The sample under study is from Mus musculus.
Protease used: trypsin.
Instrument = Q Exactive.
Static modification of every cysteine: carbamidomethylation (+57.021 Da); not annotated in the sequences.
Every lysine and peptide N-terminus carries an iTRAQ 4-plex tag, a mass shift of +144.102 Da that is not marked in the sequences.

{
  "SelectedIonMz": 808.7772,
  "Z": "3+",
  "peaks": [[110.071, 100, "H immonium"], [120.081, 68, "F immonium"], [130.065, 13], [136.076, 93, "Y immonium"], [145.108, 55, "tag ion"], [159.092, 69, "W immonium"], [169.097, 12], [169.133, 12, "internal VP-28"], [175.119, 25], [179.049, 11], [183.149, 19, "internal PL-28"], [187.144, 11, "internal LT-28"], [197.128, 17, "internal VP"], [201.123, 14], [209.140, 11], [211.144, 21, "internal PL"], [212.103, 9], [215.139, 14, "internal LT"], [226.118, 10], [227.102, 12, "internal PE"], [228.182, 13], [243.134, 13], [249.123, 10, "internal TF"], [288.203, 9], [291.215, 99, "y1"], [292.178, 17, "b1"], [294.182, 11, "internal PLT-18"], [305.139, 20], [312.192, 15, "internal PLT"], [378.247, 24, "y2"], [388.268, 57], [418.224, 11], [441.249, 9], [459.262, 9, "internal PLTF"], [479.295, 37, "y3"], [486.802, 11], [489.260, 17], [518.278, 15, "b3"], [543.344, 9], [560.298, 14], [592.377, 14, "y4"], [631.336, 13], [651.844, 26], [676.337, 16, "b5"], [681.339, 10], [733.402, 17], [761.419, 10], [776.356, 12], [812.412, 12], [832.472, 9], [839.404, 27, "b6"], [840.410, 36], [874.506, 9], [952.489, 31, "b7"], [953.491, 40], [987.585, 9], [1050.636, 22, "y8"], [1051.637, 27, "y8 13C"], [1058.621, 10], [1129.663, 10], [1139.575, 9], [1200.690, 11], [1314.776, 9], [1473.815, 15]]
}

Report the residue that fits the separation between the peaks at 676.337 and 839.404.
With a residue mass of 163.063, tyrosine (Y) matches the gap of 163.067.

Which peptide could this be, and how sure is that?
- FPETGYLWHVPLTFITSK: high, 99%

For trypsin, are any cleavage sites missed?
Count: 0.

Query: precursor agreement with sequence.
The theoretical m/z is 808.7784, which gives an error of -1.5 ppm.

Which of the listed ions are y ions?
y1, y2, y3, y4 and y8.

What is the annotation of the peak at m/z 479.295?
That peak, m/z 479.295, is y3: the last 3 residues (TSK), charge 1+.